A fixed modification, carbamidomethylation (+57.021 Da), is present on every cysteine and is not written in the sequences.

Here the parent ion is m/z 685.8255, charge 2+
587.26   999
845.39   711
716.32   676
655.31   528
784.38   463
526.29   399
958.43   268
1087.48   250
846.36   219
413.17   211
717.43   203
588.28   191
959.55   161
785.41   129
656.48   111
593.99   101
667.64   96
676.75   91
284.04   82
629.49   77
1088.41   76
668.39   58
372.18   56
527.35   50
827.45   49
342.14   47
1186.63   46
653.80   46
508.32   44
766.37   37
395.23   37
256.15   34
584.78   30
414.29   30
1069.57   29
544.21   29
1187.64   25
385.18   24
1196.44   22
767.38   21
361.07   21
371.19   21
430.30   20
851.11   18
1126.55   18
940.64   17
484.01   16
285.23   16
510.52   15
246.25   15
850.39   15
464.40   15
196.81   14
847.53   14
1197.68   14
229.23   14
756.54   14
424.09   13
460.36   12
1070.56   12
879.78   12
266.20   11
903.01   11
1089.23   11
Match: [+42.0106]-AAVELEEPEDAR, probability 0.90
Mods: acetylation on the N-terminus
Chemical formula: C57H91N15O24
Monoisotopic mass: 1369.6361 Da
Intensity explained: 91%
Backbone bonds with an ion: 9 of 11
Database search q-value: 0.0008
Species: Homo sapiens
Order taken from the database: P8-E9, D10-A11
Marked peaks:
256.15 a(3)
284.04 b(3)
361.07 y(3)
385.18 a(4)
395.23 b(4)-H2O
413.17 b(4)
414.29 b(4)+i
508.32 b(5)-H2O
526.29 b(5)
527.35 b(5)+i
544.21 y(9)^2
584.78 y(10)-H2O^2
587.26 y(5)
588.28 y(5)+i
593.99 y(10)^2
629.49 y(11)^2
655.31 b(6)
656.48 b(6)+i
676.75 prec-H2O^2
716.32 y(6)
717.43 y(6)+i
766.37 b(7)-H2O
784.38 b(7)
785.41 b(7)+i
827.45 y(7)-H2O
845.39 y(7)
846.36 y(7)+i
958.43 y(8)
959.55 y(8)+i
1069.57 y(9)-H2O
1070.56 y(9)-H2O+i
1087.48 y(9)
1088.41 y(9)+i
1186.63 y(10)
1187.64 y(10)+i
1196.44 b(11)

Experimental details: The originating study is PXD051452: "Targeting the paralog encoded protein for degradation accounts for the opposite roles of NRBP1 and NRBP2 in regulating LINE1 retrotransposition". Sampled organism(s): Homo sapiens. Conditions of this sample: strain: MCF-7; material: cells; extract: immunoprecipitate, in-gel trypsin digest. Protease used: trypsin. Fragments were measured at unit resolution, so match them within 0.5 m/z.